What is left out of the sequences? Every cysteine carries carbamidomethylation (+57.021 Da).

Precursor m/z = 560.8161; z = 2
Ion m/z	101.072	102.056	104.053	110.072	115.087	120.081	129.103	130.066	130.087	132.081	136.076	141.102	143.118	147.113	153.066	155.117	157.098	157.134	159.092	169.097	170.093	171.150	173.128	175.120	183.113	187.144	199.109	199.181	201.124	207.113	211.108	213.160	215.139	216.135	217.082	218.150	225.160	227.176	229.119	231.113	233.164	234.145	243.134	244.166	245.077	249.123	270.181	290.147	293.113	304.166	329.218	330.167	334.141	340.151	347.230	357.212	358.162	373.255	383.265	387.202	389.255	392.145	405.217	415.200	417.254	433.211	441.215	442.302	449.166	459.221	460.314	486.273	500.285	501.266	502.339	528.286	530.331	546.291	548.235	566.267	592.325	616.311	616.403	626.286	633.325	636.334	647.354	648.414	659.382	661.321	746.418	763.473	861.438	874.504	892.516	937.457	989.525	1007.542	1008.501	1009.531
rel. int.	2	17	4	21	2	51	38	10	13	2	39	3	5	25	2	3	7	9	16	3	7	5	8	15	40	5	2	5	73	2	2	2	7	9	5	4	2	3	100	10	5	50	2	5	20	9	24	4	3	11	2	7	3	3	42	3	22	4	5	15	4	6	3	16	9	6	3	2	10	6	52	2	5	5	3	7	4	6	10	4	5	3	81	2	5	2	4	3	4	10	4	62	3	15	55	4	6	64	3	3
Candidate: LDEFGVLLSK
Posterior probability: 99%
Modifications: none
Calculated monoisotopic mass: 1119.6176 Da
Error: +0.1 ppm
Bond coverage: 8 of 9
Protein match: Probable calcium-transporting ATPase (TBA1, P35315)
Position in protein: 252-261
Residues whose order the peaks leave open: G5-V6
What each peak is: y1 = 147.113 | y2 = 234.145 | y3 = 347.230 | y4 = 460.314 | y6 = 616.403 | y7 = 763.473 | y8 = 892.516 | y9 = 1007.542 | b2 = 229.119 | b3 = 358.162 | b6 = 661.321 | y1-H2O = 129.103 | y1-NH3 = 130.087 | y2-H2O = 216.135 | y3-H2O = 329.218 | y4-H2O = 442.302 | y8-H2O = 874.504 | y9-H2O = 989.525 | b2-H2O = 211.108 | b3-H2O = 340.151 | a2 = 201.124 | a3 = 330.167 | a6 = 633.325 | GV internal = 157.098 | LL-CO internal = 199.181 | VL internal = 213.160 | DE-CO internal = 217.082 | LL internal = 227.176 | DE internal = 245.077 | GVL internal = 270.181 | FGV internal = 304.166 | EFG internal = 334.141 | GVLL internal = 383.265 | DEF internal = 392.145 | FGVL internal = 417.254 | EFGV internal = 433.211 | DEFG internal = 449.166 | imm(E) = 102.056 | imm(F) = 120.081

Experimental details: Sample origin: Trypanosoma brucei. Conditions of this sample: material: cells; time: bloodstream form. Protease used: trypsin. Source instrument: Q Exactive. Fragment peaks have been charge-reduced to 1+ wherever their charge could be determined.